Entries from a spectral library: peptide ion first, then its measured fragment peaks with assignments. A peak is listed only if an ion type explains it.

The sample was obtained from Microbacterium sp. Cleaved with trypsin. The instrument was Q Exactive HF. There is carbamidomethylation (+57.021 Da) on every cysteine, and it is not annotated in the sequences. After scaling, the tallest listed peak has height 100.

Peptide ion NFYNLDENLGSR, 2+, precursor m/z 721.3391
- 120.0809|51 immonium F
- 136.0757|46 immonium Y
- 175.1187|8 y1
- 200.1396|3 NL-CO internal
- 228.1355|3 NL internal
- 234.1235|100 a2
- 245.0922|4 b2-NH3
- 262.1188|31 b2
- 262.1494|3 y2
- 278.1133|11 YN internal
- 283.1439|6 FY-CO internal
- 311.1386|2 FY internal
- 319.1714|13 y3
- 391.1989|1 YNL internal
- 407.1712|6 b3-H2O
- 408.1563|4 b3-NH3
- 425.1817|24 b3
- 432.2541|5 y4
- 522.1979|2 b4-NH3
- 529.2719|1 y5-NH3
- 539.2256|3 b4
- 546.3012|12 y5
- 652.3090|1 b5
- 657.3308|3 y6-H2O
- 675.3419|24 y6
- 790.3689|40 y7
- 903.4523|26 y8
- 999.4901|1 y9-H2O
- 1000.4645|8 y9-NH3
- 1017.4953|53 y9
- 1162.5398|1 y10-H2O
- 1163.5254|8 y10-NH3
- 1180.5586|61 y10
Probability correct: 99%

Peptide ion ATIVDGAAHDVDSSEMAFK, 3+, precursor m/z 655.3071
- 143.0818|14 AA internal
- 145.0971|88 a2
- 147.1129|57 y1
- 155.0815|31 b2-H2O
- 173.0562|19 DG internal
- 173.0924|88 b2
- 185.1651|54 IV-CO internal
- 187.1446|54 TI-CO internal
- 197.1287|9 TI-H2O internal
- 209.1040|18 AH internal
- 213.1604|18 IV internal
- 215.1394|18 TI internal
- 244.0932|29 DGA internal
- 253.0940|23 HD internal
- 268.1656|100 b3-H2O
- 272.1239|7 VDG internal
- 276.1716|8 y2-H2O
- 286.1764|21 b3
- 294.1810|60 y2
- 315.1316|7 DGAA internal
- 324.1292|7 AHD internal
- 343.1615|7 VDGA internal
- 365.2206|31 y3
- 496.2601|21 y4
- 799.3673|20 y7
- 1013.4553|18 y9
- 1128.4869|42 y10
- 1265.5500|21 y11
- 1336.5747|7 y12
Probability correct: 99%